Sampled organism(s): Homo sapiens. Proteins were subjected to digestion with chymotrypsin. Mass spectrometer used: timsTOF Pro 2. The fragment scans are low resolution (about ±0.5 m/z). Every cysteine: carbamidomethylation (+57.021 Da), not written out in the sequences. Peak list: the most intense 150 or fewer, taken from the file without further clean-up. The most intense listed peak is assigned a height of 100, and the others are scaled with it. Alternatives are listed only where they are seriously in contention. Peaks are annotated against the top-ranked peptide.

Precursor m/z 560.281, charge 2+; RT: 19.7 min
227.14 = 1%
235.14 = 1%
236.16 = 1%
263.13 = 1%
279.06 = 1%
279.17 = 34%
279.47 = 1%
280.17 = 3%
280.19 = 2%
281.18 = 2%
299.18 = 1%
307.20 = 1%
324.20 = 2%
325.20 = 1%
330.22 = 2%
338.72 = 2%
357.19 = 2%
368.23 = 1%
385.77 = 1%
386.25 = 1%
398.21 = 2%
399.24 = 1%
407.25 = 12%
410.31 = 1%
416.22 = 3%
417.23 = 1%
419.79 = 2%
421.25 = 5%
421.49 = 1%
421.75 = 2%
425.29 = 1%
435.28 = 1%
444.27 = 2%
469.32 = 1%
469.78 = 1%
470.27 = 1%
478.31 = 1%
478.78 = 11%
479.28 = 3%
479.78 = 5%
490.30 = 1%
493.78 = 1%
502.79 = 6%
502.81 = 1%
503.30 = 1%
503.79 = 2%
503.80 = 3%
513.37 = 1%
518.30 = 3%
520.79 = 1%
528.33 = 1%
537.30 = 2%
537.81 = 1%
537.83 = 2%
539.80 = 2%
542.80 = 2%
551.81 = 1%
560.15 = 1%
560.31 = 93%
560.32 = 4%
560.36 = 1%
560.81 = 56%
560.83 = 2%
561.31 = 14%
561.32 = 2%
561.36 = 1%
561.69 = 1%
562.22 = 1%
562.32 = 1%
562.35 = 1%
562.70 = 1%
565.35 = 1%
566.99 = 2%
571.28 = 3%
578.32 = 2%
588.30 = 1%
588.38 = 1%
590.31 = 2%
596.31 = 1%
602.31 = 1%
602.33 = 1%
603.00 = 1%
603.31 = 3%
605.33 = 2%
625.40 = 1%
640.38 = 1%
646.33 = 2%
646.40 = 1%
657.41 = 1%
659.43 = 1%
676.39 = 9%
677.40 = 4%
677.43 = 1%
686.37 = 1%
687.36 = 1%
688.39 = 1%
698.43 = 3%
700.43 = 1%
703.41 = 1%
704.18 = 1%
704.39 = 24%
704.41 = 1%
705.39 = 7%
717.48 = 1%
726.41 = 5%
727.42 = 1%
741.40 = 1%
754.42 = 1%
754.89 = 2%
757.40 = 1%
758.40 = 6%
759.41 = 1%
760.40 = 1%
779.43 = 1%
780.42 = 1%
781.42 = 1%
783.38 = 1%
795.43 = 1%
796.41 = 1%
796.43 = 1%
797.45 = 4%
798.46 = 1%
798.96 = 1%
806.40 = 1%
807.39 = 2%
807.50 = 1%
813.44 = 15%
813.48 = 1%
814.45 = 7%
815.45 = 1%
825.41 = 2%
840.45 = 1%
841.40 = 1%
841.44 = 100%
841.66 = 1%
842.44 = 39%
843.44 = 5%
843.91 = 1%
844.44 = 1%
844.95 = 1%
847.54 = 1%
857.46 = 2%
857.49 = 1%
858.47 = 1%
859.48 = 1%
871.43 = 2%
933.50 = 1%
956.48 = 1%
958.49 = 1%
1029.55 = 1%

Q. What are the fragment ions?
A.
mz,ion
279.17,y2
416.22,y3
417.23,y3 isotope
502.79,y8++
518.30,b4
605.33,b5
676.39,a6
704.39,b6
758.40,y6
759.41,y6 isotope
813.44,a7
841.44,b7

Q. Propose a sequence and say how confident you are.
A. {"DFVRSVHPY": "99%"}

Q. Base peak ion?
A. The identity of the m/z 841.44 peak is b7: the first 7 residues (DFVRSVH), charge 1+.